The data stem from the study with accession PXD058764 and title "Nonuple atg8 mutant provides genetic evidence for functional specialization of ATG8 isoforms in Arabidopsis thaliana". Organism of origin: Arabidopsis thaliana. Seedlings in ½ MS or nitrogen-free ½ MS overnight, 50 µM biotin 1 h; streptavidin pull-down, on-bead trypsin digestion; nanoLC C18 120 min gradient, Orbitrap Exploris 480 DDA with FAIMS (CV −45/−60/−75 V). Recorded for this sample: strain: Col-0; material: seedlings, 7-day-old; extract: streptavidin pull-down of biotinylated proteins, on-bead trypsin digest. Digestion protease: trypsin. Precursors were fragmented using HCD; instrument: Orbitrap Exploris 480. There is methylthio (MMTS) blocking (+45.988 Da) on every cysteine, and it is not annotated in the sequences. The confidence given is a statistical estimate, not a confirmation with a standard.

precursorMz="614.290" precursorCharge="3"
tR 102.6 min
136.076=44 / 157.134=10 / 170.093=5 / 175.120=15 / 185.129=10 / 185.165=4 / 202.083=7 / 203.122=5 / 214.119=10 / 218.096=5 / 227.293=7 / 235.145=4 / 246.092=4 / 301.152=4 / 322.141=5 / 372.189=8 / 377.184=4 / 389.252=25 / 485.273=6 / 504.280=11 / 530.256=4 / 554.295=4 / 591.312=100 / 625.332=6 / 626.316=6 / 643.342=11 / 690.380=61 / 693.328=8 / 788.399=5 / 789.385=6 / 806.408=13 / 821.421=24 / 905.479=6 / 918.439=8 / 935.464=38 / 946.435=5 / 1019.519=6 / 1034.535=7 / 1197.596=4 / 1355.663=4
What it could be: {"IVTSEIDQCLNQEFR": 0.60}
Precursor neutral mass: 1839.848 Da
Fragment assignments:
136.076=44 = unassigned / 157.134=10 = unassigned / 170.093=5 = unassigned / 175.120=15 = y1 / 185.129=10 = unassigned / 185.165=4 = a2 / 202.083=7 = unassigned / 203.122=5 = unassigned / 214.119=10 = unassigned / 218.096=5 = unassigned / 227.293=7 = unassigned / 235.145=4 = unassigned / 246.092=4 = unassigned / 301.152=4 = unassigned / 322.141=5 = unassigned / 372.189=8 = unassigned / 377.184=4 = unassigned / 389.252=25 = unassigned / 485.273=6 = unassigned / 504.280=11 = unassigned / 530.256=4 = unassigned / 554.295=4 = unassigned / 591.312=100 = unassigned / 625.332=6 = unassigned / 626.316=6 = unassigned / 643.342=11 = unassigned / 690.380=61 = unassigned / 693.328=8 = y5 / 788.399=5 = y6-H2O / 789.385=6 = y6-NH3 / 806.408=13 = y6 / 821.421=24 = unassigned / 905.479=6 = unassigned / 918.439=8 = unassigned / 935.464=38 = unassigned / 946.435=5 = unassigned / 1019.519=6 = unassigned / 1034.535=7 = unassigned / 1197.596=4 = unassigned / 1355.663=4 = unassigned